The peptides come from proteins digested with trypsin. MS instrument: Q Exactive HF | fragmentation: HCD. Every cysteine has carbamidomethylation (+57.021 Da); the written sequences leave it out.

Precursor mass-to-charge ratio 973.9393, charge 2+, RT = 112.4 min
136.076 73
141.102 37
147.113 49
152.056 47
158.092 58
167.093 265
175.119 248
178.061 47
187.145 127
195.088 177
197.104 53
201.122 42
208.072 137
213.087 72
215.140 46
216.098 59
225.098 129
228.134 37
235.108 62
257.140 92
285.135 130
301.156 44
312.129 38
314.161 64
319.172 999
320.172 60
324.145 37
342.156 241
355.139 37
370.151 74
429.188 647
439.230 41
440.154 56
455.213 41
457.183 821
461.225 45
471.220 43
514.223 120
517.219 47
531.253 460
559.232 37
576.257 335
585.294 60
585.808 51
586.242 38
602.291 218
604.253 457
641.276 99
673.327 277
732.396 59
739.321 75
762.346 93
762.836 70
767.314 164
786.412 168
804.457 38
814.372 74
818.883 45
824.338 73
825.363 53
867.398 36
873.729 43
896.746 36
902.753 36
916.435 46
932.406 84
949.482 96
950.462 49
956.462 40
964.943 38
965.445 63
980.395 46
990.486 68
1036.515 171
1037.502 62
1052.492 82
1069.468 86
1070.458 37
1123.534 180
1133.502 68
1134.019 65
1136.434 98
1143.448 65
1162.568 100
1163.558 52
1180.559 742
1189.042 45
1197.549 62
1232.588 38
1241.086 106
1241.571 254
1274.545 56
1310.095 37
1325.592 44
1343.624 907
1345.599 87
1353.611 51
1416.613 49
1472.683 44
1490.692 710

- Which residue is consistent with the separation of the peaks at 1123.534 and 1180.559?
  Gap 57.025: glycine (G), residue mass 57.021.

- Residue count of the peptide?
  It contains 18 residues.

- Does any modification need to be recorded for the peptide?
  No, there is none to report.

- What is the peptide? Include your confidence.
  - DFGHFYGSSYIAAPDGSR: 0.99

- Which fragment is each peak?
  [(175.119, "y1"), (319.172, "y3"), (531.253, "y5"), (602.291, "y6"), (673.327, "y7"), (786.412, "y8"), (949.482, "y9"), (1036.515, "y10"), (1123.534, "y11"), (1180.559, "y12"), (1343.624, "y13"), (1490.692, "y14"), (814.372, "y15++"), (457.183, "b4"), (604.253, "b5"), (767.314, "b6"), (824.338, "b7"), (1274.545, "b11"), (1345.599, "b12"), (1416.613, "b13"), (158.092, "y1-NH3"), (514.223, "y5-NH3"), (1472.683, "y14-H2O"), (586.242, "b5-H2O"), (980.395, "b9-H2O"), (1143.448, "b10-H2O"), (235.108, "a2"), (429.188, "a4"), (576.257, "a5"), (739.321, "a6"), (167.093, "internal-GH-CO"), (195.088, "internal-GH"), (213.087, "internal-PD"), (257.140, "internal-HF-CO"), (285.135, "internal-HF"), (342.156, "internal-FGH"), (136.076, "imm. Y")]